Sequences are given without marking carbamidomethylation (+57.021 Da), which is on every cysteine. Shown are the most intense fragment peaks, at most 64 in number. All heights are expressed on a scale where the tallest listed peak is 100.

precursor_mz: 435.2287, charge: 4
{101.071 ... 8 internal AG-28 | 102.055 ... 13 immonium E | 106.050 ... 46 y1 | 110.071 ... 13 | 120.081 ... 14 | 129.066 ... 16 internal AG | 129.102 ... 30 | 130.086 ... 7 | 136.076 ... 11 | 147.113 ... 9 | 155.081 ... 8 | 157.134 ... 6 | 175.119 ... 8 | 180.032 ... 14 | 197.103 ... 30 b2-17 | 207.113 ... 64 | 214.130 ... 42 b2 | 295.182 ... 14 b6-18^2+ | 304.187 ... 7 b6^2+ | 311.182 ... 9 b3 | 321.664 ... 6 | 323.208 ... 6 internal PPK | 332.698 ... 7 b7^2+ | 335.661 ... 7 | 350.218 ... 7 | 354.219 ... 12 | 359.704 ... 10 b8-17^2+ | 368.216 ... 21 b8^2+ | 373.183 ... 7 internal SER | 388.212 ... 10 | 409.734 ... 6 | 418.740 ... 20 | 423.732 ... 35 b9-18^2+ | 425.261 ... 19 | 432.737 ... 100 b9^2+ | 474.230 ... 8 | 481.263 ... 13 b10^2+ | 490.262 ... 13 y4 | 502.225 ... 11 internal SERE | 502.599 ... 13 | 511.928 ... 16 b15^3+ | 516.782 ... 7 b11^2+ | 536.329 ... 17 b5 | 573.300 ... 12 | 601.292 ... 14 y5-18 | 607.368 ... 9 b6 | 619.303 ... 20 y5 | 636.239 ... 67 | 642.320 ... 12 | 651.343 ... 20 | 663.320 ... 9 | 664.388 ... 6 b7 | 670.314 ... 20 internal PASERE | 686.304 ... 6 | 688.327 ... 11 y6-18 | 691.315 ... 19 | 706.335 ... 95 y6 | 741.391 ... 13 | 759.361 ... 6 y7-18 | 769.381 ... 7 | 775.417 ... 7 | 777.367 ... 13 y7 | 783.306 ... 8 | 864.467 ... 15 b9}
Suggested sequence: GRPPKAGAEPASEREVS, probability 0.99
Modifications: none
Molecular formula: C72H120N24O26
Calculated mass: 1736.8806 Da
Error: +2.9 ppm
Share of listed intensity explained: 58%
Bonds covered: 13 of 16
Neutral mass: 1736.886 Da
Stretches of unproven order: G1-R2, P4-K5, R14-E15

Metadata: The sample was sourced from Homo sapiens. Recorded for this sample: material: right atrium biopsy; clinical group: mitral valve regurgitation; fraction: 7. The protease here was trypsin. MS2 spectra: HCD, acquired on Q Exactive.